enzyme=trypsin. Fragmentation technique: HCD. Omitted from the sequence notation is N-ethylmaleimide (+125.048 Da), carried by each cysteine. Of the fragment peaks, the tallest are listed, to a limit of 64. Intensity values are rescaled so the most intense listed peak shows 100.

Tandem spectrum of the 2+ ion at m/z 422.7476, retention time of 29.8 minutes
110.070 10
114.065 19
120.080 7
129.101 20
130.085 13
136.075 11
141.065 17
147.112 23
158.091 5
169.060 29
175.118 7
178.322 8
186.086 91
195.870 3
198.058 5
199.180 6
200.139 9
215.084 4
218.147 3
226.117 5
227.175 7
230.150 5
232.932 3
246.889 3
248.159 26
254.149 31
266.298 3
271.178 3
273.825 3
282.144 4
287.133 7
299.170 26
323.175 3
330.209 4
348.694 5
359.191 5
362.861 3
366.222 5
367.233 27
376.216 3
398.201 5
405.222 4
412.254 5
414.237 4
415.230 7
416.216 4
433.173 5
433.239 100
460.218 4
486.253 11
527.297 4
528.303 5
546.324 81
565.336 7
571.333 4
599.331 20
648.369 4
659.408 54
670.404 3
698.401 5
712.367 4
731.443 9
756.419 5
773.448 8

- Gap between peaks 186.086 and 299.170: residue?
  The spacing comes out at 113.084. That corresponds to leucine or isoleucine (L/I), residue mass 113.084.

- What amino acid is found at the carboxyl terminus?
  Residue: lysine (K).

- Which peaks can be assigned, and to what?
  147.112 is y1, 248.159 is y2, 376.216 is y3, 433.239 is y4, 546.324 is y5, 659.408 is y6, 330.209 is y6 2+, 773.448 is y7, 186.086 is b2, 299.170 is b3, 412.254 is b4, 129.101 is y1-H2O, 130.085 is y1-NH3, 230.150 is y2-H2O, 359.191 is y3-NH3, 415.230 is y4-H2O, 416.216 is y4-NH3, 756.419 is y7-NH3, 169.060 is b2-NH3, 282.144 is b3-NH3, 158.091 is a2, 271.178 is a3, 414.237 is prec-NH3 2+, 199.180 is int. LL-CO, 227.175 is int. LL, 287.133 is int. GQT

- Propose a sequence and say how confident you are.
  ANLLGQTK - confident, 99%

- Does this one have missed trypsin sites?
  Zero.

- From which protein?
  Elongation factor 1-gamma (Rt10032_c10g4095, A0A511KI87, Rhodotorula toruloides), residues 83 to 90 (not unique: other genes encoding it, 2).